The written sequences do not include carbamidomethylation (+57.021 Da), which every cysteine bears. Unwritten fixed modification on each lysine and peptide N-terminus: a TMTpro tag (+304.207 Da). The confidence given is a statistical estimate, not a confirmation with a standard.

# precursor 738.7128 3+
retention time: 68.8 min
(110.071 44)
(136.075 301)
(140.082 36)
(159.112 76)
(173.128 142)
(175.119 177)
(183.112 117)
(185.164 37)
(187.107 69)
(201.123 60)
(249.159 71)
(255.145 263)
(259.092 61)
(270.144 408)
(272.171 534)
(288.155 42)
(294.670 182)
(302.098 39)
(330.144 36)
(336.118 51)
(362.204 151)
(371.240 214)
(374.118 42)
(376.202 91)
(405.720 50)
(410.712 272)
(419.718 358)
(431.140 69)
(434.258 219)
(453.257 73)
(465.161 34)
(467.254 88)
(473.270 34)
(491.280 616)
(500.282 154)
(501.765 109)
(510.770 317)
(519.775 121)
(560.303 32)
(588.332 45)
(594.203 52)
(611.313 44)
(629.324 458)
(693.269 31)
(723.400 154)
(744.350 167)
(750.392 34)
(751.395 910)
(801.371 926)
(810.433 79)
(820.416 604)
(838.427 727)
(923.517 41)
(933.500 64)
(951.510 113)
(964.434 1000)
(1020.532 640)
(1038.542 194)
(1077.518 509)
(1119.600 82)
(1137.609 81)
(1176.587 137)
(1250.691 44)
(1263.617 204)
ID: EGPYSISVLYGDEEVPR (confidence 99%)
Mods: only the fixed ones; Molecular formula: C93[13C]7H153N21[15N]2O33; Precursor error: -0.5 ppm; Share of listed intensity explained: 83%; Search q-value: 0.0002; Species: Homo sapiens; Neutral mass: 2213.117 Da
Fragment ions: 136.075 -> immonium Y, 159.112 -> internal SV-CO, 173.128 -> internal SI-CO, 175.119 -> y1, 183.112 -> internal SI-H2O, 187.107 -> internal SV, 201.123 -> internal SI, 255.145 -> y2-NH3, 259.092 -> internal EE, 270.144 -> internal SIS-H2O, 272.171 -> y2, 288.155 -> internal SIS, 302.098 -> internal GDE, 336.118 -> internal YGD, 371.240 -> y3, 374.118 -> internal DEE, 431.140 -> internal GDEE, 434.258 -> b1, 465.161 -> internal YGDE, 473.270 -> b2-H2O, 491.280 -> b2, 500.282 -> y4, 588.332 -> b3, 611.313 -> y5-H2O, 629.324 -> y5, 723.400 -> a4, 744.350 -> y6, 751.395 -> b4, 801.371 -> y7, 810.433 -> a5, 820.416 -> b5-H2O, 838.427 -> b5, 923.517 -> a6, 933.500 -> b6-H2O, 951.510 -> b6, 964.434 -> y8, 1020.532 -> b7-H2O, 1038.542 -> b7, 1077.518 -> y9, 1119.600 -> b8-H2O, 1137.609 -> b8, 1176.587 -> y10, 1250.691 -> b9, 1263.617 -> y11

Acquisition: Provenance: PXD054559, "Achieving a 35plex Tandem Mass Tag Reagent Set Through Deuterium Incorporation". Species: Homo sapiens. The sample: material: cells. Protease for the digest: trypsin. Fragmented using HCD.